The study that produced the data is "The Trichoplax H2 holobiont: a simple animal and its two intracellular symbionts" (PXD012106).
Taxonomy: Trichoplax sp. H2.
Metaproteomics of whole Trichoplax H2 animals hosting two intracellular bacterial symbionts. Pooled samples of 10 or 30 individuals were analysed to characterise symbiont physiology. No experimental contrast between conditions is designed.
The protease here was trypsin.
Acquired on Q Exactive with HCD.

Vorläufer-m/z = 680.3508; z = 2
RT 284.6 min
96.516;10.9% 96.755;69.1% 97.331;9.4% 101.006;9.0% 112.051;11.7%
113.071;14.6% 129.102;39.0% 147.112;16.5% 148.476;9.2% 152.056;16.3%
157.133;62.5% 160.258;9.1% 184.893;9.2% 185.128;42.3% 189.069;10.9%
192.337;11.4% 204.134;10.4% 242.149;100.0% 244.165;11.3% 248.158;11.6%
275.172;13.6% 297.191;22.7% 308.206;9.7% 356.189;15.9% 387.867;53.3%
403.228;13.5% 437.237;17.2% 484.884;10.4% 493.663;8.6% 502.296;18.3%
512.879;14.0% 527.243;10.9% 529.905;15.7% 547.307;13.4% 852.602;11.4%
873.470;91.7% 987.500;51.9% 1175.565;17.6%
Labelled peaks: 147.11 is y1 | 248.16 is y2 | 547.31 is y5 | 873.47 is y8 | 437.24 is y8++ | 987.50 is y9 | 1175.57 is y11 | 185.13 is b2 | 242.15 is b3 | 129.10 is y1-H2O | 157.13 is a2 | 189.07 is internal GM | 527.24 is internal PTQAE
Interpretation: ALGMNPTQAEVTK
Estimated confidence: near certain
Calculated mass: 1358.6864 Da
Precursor mass error: +0.5 ppm
Matched intensity: 54%
Backbone bonds with an ion: 7 of 12
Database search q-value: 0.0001
From protein: EF-hand domain-containing protein (TRIADDRAFT_60842, B3S9B3)
Position in protein: 38-50
Neutral mass: 1358.687 Da
Order taken from the database: A1-L2, P6-Q8, A9-V11